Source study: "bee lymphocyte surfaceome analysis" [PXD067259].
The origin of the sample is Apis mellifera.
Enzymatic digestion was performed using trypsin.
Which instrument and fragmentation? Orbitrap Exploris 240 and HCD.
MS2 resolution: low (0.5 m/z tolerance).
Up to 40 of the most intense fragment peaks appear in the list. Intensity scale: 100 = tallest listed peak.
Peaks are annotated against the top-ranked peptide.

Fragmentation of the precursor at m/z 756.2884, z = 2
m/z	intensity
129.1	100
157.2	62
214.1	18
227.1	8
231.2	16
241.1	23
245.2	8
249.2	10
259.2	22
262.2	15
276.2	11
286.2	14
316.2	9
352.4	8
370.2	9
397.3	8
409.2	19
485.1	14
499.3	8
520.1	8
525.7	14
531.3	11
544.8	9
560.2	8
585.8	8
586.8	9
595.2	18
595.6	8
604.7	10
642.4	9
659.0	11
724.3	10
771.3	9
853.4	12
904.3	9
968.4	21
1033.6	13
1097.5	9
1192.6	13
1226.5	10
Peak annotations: 129.1 (a2), 157.2 (b2), 245.2 (y2-NH3), 262.2 (y2), 286.2 (b3), 397.3 (b4-H2O), 409.2 (y3), 595.2 (y5), 724.3 (y6), 853.4 (y7), 968.4 (y8), 1097.5 (y9), 1226.5 (y10)
Sequence: GVEEEDEEGEM(ox)KD [99%]
PTMs: oxidation on M11
Theoretical neutral mass: 1510.5617 Da
Mass error: +0.4 ppm
Intensity explained: 50%
Backbone bonds with an ion: 9 of 12
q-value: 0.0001
Species: Apis mellifera
Observed mass: 1510.562 Da
Order not shown by the fragments: G1-V2, G9-E10, K12-D13